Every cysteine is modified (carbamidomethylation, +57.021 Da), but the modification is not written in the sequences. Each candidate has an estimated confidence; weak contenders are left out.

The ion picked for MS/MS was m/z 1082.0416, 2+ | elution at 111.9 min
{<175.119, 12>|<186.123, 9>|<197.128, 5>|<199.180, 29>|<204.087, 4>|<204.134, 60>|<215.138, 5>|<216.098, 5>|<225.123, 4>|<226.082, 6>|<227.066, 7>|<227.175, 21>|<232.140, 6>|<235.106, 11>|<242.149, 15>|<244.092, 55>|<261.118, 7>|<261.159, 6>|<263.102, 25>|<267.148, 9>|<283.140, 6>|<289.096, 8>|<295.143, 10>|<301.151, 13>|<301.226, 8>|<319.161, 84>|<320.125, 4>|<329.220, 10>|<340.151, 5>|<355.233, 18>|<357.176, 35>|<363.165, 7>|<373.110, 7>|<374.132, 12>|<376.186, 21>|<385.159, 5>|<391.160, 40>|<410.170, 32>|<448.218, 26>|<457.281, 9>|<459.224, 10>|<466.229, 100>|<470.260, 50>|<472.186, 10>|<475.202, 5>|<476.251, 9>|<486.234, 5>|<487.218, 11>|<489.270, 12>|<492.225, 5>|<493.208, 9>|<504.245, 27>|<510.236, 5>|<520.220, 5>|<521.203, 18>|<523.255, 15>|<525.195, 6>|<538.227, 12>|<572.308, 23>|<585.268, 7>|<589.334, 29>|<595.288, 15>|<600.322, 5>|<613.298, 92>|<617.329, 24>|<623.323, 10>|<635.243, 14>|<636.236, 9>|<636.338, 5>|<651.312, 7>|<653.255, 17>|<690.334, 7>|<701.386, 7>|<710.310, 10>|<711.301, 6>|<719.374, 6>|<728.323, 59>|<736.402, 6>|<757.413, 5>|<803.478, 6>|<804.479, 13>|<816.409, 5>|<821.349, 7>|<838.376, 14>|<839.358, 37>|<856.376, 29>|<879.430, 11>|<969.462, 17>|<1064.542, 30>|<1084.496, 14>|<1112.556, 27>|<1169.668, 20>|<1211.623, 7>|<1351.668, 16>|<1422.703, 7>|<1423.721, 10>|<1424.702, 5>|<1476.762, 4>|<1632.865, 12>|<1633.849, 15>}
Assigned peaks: y1 +R (175.119), y5 (690.334), y12 (1351.668), y13 +A (1422.703), y15 +PL (1632.865), y4-NH3 (510.236), b2-H2O (225.123), b3-H2O (385.159), a2 (215.138)
Peptide matches:
1. EICQPLAGSGTLFVYHTNR (prob. 90%)
Chemical formula: C95H147N27O29S | Mass error: +5.0 ppm | Intensity explained: 4% | Source protein: Putative mannose-1-phosphate guanyltransferase (G4V8W3) | Location: 237-255 | Order not shown by the fragments: E1-Q4, P5-L6, G8-V14, Y15-N18

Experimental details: Taxon: Schistosoma mansoni. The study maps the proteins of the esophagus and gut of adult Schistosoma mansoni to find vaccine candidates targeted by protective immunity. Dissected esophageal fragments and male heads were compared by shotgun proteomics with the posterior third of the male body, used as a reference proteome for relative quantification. Sample conditions: material: male head; time: adult, 45 days after mouse infection; sex: male. The proteins had been digested by trypsin.